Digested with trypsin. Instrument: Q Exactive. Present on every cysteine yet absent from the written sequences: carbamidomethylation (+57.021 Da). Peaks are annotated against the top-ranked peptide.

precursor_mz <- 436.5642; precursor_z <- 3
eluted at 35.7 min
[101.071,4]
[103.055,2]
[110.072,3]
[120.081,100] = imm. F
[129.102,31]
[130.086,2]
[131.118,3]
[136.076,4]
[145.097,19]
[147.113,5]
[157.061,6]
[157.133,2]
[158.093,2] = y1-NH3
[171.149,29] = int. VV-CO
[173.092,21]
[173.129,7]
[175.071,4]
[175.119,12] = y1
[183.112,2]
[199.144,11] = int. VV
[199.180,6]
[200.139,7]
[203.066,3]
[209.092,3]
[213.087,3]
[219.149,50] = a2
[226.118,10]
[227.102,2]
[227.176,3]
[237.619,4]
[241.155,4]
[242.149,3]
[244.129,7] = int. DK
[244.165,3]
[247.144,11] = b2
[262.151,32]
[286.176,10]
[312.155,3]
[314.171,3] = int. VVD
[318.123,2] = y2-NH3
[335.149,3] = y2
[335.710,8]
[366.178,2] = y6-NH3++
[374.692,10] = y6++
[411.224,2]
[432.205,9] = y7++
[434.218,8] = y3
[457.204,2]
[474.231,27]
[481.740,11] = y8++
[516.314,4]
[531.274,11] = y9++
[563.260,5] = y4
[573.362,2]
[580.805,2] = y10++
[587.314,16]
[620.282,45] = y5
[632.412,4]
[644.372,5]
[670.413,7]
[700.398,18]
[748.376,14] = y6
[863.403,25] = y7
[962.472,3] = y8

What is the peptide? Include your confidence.
1. FVVVDKGEVCR	99%
Another precursor seems to contribute: TAILPDSR, 2+, precursor 436.75. Ions: b2 (173.09), y2 (262.15), b3 (286.18), y4 (474.23), y5 (587.31), y6 (700.40)